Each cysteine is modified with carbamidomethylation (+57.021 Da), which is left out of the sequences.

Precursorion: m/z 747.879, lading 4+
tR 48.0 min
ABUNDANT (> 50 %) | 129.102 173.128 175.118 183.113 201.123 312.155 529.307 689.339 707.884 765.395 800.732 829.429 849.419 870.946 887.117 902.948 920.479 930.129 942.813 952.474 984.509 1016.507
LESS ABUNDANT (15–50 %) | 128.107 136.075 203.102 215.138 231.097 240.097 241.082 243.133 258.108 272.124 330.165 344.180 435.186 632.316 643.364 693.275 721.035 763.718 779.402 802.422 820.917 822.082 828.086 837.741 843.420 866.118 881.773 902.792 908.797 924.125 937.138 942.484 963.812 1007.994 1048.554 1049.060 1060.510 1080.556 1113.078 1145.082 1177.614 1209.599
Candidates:
1. VTELEQEKQVM[Oxidation]QDELDRKEEQVLR, probability 0.99
Modifications: oxidation on M11 | Calculated mass: 2987.4870 Da | Protein's organism: Homo sapiens | Residues whose order the peaks leave open: E5-Q6, L15-D16, R17-L23
Fragment annotation:
| m/z | ion |
|---|---|
| 173.128 | a2 |
| 175.118 | y1 |
| 183.113 | b2-18 |
| 201.123 | b2 |
| 203.102 | int. TE-28 |
| 215.138 | int. EL-28 |
| 231.097 | int. TE |
| 240.097 | int. EQ-18 |
| 243.133 | int. EL |
| 258.108 | int. EQ |
| 312.155 | b3-18 |
| 330.165 | b3 |
| 344.180 | int. TEL |
| 529.307 | y8^2 |
| 643.364 | y10^2 |
| 707.884 | y11^2 |
| 763.718 | y18^3 |
| 765.395 | y12^2 |
| 820.917 | y13-17^2 |
| 829.429 | y13^2 |
| 849.419 | y20^3 |
| 870.946 | y14-64^2 |
| 887.117 | y21^3 |
| 902.948 | y14^2 |
| 920.479 | y15-64^2 |
| 930.129 | y22^3 |
| 952.474 | y15^2 |
| 963.812 | y23^3 |
| 984.509 | y16-64^2 |
| 1007.994 | y16-17^2 |
| 1016.507 | y16^2 |
| 1048.554 | y17-64^2 |
| 1049.060 | y17-64^2 isotope |
| 1080.556 | y17^2 |
| 1113.078 | y18-64^2 |
| 1145.082 | y18^2 |

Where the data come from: Sample organism: Homo sapiens. Conditions of this sample: clinical group: histologically normal; time: adult; material: frontal cortex; extract: basic reversed-phase peptide fractionation; method: basic reversed-phase fractionation, LTQ Orbitrap Elite; fraction: 10. The peptides result from digestion with trypsin. The technique used to fragment the peptides was HCD.